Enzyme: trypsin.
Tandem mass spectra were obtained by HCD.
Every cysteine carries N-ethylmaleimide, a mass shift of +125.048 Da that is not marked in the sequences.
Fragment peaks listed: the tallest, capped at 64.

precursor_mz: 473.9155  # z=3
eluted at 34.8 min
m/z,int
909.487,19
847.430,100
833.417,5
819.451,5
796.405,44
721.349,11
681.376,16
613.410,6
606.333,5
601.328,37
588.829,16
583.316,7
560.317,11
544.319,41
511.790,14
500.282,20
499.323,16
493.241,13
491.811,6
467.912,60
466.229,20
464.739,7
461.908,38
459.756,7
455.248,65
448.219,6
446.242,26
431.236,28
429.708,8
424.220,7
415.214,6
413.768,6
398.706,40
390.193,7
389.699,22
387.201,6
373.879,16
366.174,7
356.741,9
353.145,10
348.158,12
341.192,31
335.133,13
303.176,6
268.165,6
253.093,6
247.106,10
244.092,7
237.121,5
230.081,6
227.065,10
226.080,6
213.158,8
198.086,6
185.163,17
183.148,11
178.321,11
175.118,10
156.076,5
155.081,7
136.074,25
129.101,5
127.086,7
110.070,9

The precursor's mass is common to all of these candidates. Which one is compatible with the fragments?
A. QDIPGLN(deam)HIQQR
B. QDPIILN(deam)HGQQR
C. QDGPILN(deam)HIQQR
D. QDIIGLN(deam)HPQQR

C
b and y ions matched: 12 for A, 5 for B, 14 for C and 5 for D.

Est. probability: 0.99
Ion assignments:
455.248 → y7^2
467.912 → prec-H2O^3
796.405 → y6
544.319 → y4
398.706 → y6^2
341.192 → y5^2
431.236 → y3
909.487 → y7
681.376 → y5
588.829 → y10^2
373.879 → y9^3
511.790 → y8^2
493.241 → b5-H2O
560.317 → y9^2
721.349 → b7-H2O
175.118 → y1
227.065 → b2-NH3
110.070 → H immonium
429.708 → b8-H2O^2
155.081 → int. GP
366.174 → int. LN(deam)H
390.193 → y6-NH3^2
244.092 → b2
127.086 → int. GP-CO
268.165 → int. GPI
303.176 → y2
226.080 → b2-H2O
253.093 → int. N(deam)H